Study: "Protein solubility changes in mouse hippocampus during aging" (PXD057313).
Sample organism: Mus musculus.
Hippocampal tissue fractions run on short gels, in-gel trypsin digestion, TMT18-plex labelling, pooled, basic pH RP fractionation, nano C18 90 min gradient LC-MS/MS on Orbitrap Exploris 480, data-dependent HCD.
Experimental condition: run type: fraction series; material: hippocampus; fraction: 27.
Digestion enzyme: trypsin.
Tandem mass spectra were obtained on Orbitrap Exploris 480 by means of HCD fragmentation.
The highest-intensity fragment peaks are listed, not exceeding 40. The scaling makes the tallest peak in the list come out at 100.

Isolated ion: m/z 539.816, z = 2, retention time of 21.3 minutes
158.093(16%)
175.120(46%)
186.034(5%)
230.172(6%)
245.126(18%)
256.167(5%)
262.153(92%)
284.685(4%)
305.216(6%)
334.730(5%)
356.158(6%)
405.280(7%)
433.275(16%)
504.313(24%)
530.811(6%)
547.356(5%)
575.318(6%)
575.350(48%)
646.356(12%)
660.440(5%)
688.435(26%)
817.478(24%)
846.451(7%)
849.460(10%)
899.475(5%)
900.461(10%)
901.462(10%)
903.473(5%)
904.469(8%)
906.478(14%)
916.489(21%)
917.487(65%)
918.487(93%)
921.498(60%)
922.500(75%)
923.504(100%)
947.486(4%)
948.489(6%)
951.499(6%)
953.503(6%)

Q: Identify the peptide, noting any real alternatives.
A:
1. (+304.21)-QAALESR (confidence 99%)

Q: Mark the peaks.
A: 175.12 is y1, 262.15 is y2, 575.32 is y5, 646.36 is y6, 433.28 is b1, 504.31 is b2, 575.35 is b3, 688.44 is b4, 817.48 is b5, 158.09 is y1-NH3, 245.13 is y2-NH3, 405.28 is a1, 547.36 is a3, 660.44 is a4, 530.81 is p-H2O 2+, 256.17 is int(AAL), 305.22 is cleaved tag

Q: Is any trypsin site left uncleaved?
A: The peptide contains none.